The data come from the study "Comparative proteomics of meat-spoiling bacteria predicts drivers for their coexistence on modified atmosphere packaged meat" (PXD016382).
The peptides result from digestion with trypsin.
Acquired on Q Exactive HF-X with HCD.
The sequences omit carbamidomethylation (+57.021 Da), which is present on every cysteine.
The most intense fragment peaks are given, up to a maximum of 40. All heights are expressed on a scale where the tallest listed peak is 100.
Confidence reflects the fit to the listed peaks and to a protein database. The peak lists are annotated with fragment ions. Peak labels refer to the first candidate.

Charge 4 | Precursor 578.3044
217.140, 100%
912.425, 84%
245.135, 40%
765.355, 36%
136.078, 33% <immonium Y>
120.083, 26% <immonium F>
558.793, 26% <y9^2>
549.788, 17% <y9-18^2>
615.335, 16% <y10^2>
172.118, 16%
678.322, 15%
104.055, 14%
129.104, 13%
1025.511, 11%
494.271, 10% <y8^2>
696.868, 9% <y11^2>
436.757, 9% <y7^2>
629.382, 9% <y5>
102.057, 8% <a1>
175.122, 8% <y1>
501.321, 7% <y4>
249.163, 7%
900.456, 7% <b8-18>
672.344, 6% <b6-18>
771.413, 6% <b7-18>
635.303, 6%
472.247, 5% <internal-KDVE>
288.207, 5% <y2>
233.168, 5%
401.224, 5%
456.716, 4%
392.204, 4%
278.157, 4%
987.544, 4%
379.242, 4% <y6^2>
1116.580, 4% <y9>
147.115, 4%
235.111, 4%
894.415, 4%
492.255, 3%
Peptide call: EGFIKDVEYIEDDKQNVIR, confident, 99%
Chemical formula: C102H160N26O35; Monoisotopic mass: 2309.1539 Da; Precursor error: +14.9 ppm; Organism: Carnobacterium maltaromaticum; Residues whose order the peaks leave open: E1-E8, N16-V17
Apparently also in the isolation window: MLFSGEDVMK (2+, m/z 578.78): 147.115 is y1; 245.135 is b2; 278.157 is y2; 392.204 is b3; 492.255 is y4; 678.322 is y6; 765.355 is y7; 912.425 is y8; 1025.511 is y9